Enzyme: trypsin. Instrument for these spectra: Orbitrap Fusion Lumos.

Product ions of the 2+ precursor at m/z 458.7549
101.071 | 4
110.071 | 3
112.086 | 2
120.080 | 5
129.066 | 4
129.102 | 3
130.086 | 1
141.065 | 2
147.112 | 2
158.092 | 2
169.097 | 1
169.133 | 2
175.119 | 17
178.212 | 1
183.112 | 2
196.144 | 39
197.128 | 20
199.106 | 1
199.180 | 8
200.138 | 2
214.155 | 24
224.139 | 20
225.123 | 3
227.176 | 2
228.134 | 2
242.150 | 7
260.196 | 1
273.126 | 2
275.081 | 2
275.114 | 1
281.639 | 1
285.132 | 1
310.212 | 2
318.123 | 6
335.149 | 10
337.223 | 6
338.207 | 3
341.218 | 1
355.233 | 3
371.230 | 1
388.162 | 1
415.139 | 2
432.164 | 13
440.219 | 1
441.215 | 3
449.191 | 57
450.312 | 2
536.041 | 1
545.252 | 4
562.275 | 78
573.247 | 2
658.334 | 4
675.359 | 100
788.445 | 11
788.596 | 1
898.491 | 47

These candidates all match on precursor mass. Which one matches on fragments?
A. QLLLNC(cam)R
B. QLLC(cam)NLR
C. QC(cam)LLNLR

The answer is A, QLLLNC(cam)R.

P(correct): 99%
Peak annotations: 675.359 is y5, 562.275 is y4, 449.191 is y3, 214.155 is a2, 224.139 is b2-H2O, 175.119 is y1, 432.164 is y3-NH3, 788.445 is y6, 335.149 is y2, 199.180 is internal-LL-CO, 242.150 is b2, 318.123 is y2-NH3, 337.223 is b3-H2O, 545.252 is y4-NH3, 658.334 is y5-NH3, 101.071 is a1, 225.123 is b2-NH3, 355.233 is b3, 338.207 is b3-NH3, 275.081 is internal-NC(cam), 227.176 is internal-LL, 228.134 is internal-LN, 200.138 is internal-LN-CO, 112.086 is imm R-NH3, 158.092 is y1-NH3, 273.126 is y4-NH3 2+, 281.639 is y4 2+, 388.162 is internal-LNC(cam), 341.218 is internal-LLN